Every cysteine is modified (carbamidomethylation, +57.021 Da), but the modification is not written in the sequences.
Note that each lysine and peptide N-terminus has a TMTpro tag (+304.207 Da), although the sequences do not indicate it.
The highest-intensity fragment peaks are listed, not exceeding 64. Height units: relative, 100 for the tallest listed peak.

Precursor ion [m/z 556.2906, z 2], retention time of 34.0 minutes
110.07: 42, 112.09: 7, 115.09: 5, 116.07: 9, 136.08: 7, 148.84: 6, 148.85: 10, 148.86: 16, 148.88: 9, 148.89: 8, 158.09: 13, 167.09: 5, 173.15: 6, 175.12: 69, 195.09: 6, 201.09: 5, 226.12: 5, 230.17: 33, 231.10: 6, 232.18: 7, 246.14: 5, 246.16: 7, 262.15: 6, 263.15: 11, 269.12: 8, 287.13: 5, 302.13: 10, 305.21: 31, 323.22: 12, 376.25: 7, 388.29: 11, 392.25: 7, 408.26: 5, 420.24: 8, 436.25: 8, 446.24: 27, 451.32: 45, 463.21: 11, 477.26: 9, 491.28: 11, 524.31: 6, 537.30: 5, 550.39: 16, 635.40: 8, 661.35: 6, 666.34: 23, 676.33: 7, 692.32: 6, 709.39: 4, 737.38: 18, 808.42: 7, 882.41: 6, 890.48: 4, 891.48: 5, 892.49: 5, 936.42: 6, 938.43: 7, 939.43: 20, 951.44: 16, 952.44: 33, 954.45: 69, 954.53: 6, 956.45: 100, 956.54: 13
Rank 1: MTEAAER
Match probability: 0.99
Also possible: none
PTMs: only the fixed ones | Molecular formula: C39[13C]7H79N11[15N]2O16S | Explained intensity: 26% | Bonds covered: 6 of 6 | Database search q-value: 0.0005 | Order not fixed by the main ion series: none
Annotated peaks: [(175.12, "y1 +R"), (446.24, "y4 +AAE"), (676.33, "y6 +TE"), (436.25, "b1 +M"), (537.30, "b2 +T"), (666.34, "b3 +E"), (737.38, "b4 +A"), (808.42, "b5 +A"), (158.09, "y1-17"), (287.13, "y2-17"), (408.26, "a1"), (709.39, "a4"), (302.13, "int TEA"), (112.09, "imm. R-17"), (305.21, "intact tag")]

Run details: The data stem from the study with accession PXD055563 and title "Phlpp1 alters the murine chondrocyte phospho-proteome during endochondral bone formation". Sampled organism(s): Mus musculus. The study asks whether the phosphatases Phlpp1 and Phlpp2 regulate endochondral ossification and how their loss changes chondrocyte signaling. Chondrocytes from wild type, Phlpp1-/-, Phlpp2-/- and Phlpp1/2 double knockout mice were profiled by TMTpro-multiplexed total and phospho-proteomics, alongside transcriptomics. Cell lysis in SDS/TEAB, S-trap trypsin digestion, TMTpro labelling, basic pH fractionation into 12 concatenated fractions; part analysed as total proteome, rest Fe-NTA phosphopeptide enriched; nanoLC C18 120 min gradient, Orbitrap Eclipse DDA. The sample: material: chondrocytes; extract: total protein (unenriched); fraction: 03. Proteolytic enzyme: trypsin.